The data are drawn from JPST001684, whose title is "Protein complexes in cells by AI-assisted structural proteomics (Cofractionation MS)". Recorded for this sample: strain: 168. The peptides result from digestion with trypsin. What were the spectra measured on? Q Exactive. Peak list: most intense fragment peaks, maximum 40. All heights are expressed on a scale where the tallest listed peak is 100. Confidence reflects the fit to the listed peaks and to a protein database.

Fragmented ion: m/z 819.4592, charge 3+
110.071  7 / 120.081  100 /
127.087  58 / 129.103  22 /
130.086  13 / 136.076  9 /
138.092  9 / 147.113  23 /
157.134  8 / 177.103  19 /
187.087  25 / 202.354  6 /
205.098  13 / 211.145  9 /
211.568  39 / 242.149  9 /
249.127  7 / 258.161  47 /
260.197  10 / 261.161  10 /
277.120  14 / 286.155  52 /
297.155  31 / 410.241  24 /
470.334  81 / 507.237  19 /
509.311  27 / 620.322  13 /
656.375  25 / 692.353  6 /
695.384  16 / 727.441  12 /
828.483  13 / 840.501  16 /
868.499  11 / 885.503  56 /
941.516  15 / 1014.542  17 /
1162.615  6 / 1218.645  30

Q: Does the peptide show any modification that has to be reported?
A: No modifications to list.

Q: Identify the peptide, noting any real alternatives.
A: VWPAQLVFIAIGFEGTEQPLLK
Est. probability: 99%

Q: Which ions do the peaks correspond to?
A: 120.081 [immonium F], 129.103 [y1-H2O], 130.086 [y1-NH3], 147.113 [y1], 177.103 [internal-GF-CO], 205.098 [internal-GF], 211.145 [internal-PL], 242.149 [internal-QL], 258.161 [a2], 260.197 [y2], 261.161 [internal-FI], 277.120 [internal-FE], 286.155 [b2], 297.155 [internal-PAQ], 410.241 [internal-PAQL], 470.334 [y4], 509.311 [internal-PAQLV], 656.375 [internal-PAQLVF], 695.384 [b6], 727.441 [y6], 828.483 [y7], 885.503 [y8], 941.516 [b8], 1014.542 [y9], 1218.645 [y11]

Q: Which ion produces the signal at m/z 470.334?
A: m/z 470.334 is identified as y4, representing the last 4 residues (PLLK), charge 1+.